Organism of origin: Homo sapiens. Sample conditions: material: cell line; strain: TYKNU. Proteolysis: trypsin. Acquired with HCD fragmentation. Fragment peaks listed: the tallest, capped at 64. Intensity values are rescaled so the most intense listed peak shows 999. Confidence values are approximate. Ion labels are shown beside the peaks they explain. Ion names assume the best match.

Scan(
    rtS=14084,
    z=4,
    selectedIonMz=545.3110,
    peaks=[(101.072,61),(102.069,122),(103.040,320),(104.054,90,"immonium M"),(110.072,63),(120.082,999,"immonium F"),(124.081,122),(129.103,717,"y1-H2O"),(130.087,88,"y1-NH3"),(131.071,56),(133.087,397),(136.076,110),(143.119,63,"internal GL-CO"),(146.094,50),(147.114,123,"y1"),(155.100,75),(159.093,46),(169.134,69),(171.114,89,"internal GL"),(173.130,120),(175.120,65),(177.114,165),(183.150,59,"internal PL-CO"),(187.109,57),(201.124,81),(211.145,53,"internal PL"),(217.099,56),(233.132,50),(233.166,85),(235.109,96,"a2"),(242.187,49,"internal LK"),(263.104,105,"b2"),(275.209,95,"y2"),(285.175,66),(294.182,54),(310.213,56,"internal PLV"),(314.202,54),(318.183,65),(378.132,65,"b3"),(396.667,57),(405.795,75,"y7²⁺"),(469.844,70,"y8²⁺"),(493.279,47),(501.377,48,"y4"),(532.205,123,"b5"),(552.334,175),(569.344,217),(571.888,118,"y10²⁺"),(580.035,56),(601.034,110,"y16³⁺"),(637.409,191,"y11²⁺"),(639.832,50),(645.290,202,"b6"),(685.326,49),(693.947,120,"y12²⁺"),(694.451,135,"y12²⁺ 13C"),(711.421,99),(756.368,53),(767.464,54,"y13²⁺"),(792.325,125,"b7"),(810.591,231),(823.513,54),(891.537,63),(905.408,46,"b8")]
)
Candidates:
1. FDDPGLM[Oxidation]LMGFKPLVLLKK (99%)
Modified residues: oxidation on M7
Formula: C103H168N22O25S2
Precursor error: +7.2 ppm
Explained intensity: 54%
Taxon: Homo sapiens
Order not shown by the fragments: F1-D2, P4-G5, G10-F11, P13-V15